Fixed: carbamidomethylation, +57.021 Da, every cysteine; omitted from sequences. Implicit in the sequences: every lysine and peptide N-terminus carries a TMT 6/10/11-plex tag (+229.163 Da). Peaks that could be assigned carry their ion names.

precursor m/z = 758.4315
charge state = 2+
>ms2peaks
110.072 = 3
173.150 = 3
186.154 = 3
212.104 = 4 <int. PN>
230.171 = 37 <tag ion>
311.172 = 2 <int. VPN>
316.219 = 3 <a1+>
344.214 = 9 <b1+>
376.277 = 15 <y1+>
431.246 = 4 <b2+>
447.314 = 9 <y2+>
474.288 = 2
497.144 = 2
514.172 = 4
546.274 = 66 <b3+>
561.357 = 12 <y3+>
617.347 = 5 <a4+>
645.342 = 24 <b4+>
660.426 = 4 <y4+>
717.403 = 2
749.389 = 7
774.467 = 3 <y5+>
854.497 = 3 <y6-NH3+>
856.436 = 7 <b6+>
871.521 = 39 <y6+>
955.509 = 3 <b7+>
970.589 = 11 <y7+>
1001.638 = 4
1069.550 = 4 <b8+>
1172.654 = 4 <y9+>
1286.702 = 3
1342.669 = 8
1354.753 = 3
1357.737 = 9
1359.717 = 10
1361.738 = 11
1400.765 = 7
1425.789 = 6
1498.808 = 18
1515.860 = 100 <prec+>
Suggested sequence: NSDVPNVNAK, probability 0.99
Elemental formula: C59[13C]8H112N16[15N]2O21; Mass error: +1.7 ppm; Explained intensity: 78%; Bonds covered: 9 of 9; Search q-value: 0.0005; Precursor neutral mass: 1514.848 Da

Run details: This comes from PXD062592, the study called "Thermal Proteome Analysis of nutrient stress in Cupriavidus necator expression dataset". Organism of origin: Cupriavidus necator H16. Sample details: strain: H16; material: cells. The enzyme used for digestion was trypsin. The instrument was Q Exactive. Charge deconvolution was applied to those fragments whose charge was readable.